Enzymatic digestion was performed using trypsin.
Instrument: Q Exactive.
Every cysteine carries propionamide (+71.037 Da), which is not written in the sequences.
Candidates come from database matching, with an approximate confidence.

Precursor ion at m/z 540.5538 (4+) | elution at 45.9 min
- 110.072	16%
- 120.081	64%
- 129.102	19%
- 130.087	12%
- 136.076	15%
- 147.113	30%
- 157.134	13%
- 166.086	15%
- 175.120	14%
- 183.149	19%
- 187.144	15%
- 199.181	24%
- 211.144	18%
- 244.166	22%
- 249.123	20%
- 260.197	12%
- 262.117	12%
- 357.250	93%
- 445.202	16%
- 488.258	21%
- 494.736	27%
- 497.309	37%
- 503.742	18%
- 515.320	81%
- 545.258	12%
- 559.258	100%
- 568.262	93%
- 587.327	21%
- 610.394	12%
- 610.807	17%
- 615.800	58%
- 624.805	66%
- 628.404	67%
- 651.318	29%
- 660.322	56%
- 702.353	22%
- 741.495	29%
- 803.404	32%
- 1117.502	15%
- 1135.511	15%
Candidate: EFGAVHHEVELAVLIGTPLK (prob. 99%)
Modified residues: none
Monoisotopic mass: 2158.1786 Da
Intensity explained: 80%
Bonds covered: 10 of 19
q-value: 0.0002
Precursor neutral mass: 2158.186 Da
Peak labels: immonium H (110.072), immonium F (120.081), y1-H2O (129.102), y1-NH3 (130.087), y1 (147.113), PL-CO internal (183.149), PL internal (211.144), a2 (249.123), y2 (260.197), y3 (357.250), b8-H2O(2+) (445.202), b9-H2O(2+) (494.736), y5-H2O (497.309), b9(2+) (503.742), y5 (515.320), b10-H2O(2+) (559.258), b10(2+) (568.262), y6-H2O (610.394), b11-H2O(2+) (615.800), b11(2+) (624.805), y6 (628.404), b12-H2O(2+) (651.318), b12(2+) (660.322), y7 (741.495), b10-H2O (1117.502), b10 (1135.511)
Probable co-eluting peptide: FNVGLVAITDVQNAR, charge 3, m/z 539.63; its peaks: y1 (175.120), b2 (262.117), y4 (488.258), y5 (587.327), y6 (702.353), y7 (803.404)